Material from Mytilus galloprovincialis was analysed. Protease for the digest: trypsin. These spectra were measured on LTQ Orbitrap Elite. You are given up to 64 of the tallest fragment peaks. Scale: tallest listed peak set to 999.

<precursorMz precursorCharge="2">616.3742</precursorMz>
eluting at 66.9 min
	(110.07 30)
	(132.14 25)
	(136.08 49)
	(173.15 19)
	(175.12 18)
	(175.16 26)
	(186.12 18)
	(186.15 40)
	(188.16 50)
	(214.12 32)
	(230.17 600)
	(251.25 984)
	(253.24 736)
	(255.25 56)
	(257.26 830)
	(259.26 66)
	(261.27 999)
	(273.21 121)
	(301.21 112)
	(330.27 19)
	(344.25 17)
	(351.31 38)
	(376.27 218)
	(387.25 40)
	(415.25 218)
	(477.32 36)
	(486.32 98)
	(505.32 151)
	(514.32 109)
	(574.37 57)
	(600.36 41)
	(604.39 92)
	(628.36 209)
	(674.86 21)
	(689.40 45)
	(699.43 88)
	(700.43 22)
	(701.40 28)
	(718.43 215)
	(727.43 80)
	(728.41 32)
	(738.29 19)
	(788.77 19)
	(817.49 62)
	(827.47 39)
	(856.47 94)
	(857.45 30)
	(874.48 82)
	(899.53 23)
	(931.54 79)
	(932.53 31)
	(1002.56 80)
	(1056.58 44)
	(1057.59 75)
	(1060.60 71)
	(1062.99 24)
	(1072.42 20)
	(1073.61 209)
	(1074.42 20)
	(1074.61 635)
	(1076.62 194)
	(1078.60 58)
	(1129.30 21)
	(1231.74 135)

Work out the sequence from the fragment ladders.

Precursor neutral mass is 1230.734 Da (m/z 616.3742, charge state 2+).

The y ions, taken from the C-terminus, build up from water plus a proton (19.018):
y1 376.27: +357.25 = K(+229.16)
y2 505.32: +129.05 = E
y3 604.39: +99.07 = V
y4 718.43: +114.04 = N
y5 817.49: +99.06 = V
y6 931.54: +114.05 = N
Subtract the last y ion from the whole peptide (MH+): 300.20 = A with the terminal +229.16

b ions in order from the N-terminus, measured from a proton (1.007):
b1 301.21: +300.20 = A with the terminal +229.16
b2 415.25: +114.04 = N
b3 514.32: +99.07 = V
b4 628.36: +114.04 = N
b5 727.43: +99.07 = V
b6 856.47: +129.04 = E
From the final b ion to the whole peptide (MH+ minus water): 357.26 = K(+229.16)

This spectrum was matched to [TMT6plex]-ANVNVEK[TMT6plex], which has a computed mass of 1230.734 Da.

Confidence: high
Assignments: 230.17: whole tag, 273.21: a1+, 301.21: b1+, 376.27: y1+, 387.25: a2+, 415.25: b2+, 486.32: a3+, 505.32: y2+, 514.32: b3+, 600.36: a4+, 604.39: y3+, 628.36: b4+, 699.43: a5+, 701.40: y4-NH3+, 718.43: y4+, 727.43: b5+, 817.49: y5+, 856.47: b6+, 931.54: y6+, 1231.74: p+